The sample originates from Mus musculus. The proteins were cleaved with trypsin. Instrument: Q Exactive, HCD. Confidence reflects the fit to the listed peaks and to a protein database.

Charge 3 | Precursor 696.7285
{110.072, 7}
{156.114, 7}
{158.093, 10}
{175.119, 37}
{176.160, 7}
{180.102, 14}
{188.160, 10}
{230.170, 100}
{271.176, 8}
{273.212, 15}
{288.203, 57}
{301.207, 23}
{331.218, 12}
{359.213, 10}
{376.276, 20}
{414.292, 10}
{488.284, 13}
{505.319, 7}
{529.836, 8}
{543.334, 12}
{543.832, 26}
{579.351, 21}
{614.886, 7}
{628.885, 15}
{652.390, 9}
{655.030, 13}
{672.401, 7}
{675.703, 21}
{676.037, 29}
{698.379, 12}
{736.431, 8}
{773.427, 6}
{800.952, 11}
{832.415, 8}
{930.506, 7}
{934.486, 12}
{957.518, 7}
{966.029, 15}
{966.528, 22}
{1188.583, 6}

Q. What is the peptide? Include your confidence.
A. [TMT6plex]-AIEK[TMT6plex]GEAVSQEAELR
Confidence in the match: 0.99

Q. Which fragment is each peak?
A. y1 +R (175.119), y2 +L (288.203), y4 +AE (488.284), y7 +SQE (832.415), y11 (1188.583), y12++ +K[TMT6plex] (773.427), b1 +[TMT6plex]-A (301.207), b2 +I (414.292), b3 +E (543.334), b6++ +K[TMT6plex]GE (543.832), b7++ +A (579.351), b8++ +V (628.885), b9++ +S (672.401), b10++ +Q (736.431), b11++ +E (800.952), y1-NH3 (158.093), y2-NH3 (271.176), a1 (273.212), tag ion (230.170)

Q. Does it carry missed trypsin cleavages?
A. Total missed: 1 (after K4).

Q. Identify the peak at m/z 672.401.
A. The peak at m/z 672.401 is assigned to b9++, which represents the first 9 residues (AIEKGEAVS), charge 2+.

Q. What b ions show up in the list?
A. b1, b2, b3, b6, b7, b8, b9, b10 and b11.